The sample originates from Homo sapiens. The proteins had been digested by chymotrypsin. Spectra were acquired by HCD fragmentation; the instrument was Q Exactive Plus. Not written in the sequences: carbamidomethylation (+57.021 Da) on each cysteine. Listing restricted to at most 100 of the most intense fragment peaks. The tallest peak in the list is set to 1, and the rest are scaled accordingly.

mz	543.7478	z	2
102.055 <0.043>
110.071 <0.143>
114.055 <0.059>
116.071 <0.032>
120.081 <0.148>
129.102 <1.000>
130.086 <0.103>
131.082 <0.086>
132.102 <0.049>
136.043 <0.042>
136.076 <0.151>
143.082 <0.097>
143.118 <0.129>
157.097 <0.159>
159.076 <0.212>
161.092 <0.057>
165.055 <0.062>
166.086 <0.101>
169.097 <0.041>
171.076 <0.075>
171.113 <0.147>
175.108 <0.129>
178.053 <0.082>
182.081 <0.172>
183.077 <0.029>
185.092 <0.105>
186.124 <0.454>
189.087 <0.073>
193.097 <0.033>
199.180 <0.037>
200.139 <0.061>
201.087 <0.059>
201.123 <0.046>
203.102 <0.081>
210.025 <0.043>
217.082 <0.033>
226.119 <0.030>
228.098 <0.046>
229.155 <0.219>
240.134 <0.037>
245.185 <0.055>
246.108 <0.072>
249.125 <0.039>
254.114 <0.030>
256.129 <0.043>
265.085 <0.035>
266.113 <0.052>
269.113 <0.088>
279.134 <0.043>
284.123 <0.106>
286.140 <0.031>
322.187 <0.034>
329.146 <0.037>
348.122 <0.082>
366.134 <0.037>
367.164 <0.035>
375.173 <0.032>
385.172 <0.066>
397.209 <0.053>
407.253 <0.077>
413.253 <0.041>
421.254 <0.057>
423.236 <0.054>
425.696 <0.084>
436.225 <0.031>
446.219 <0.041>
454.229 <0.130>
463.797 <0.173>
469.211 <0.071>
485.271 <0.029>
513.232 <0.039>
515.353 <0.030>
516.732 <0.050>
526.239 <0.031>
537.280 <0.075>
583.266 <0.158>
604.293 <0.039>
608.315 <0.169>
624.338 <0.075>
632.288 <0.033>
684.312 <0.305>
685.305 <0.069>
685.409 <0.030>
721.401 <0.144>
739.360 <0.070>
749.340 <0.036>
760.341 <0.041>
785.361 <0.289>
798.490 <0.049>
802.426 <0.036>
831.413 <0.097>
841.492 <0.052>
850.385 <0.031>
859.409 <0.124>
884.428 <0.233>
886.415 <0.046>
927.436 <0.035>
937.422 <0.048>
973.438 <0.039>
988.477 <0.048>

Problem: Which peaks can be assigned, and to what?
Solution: [(166.086, "y1"), (322.187, "y2"), (423.236, "y3"), (583.266, "y4"), (684.312, "y5"), (785.361, "y6"), (886.415, "y7"), (973.438, "y8"), (114.055, "b1"), (201.087, "b2"), (183.077, "b2-18"), (284.123, "b3-18"), (385.172, "b4-18"), (120.081, "immonium F")]

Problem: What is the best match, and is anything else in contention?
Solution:
- (+42.01)-ASTTTCTRF, probability 99%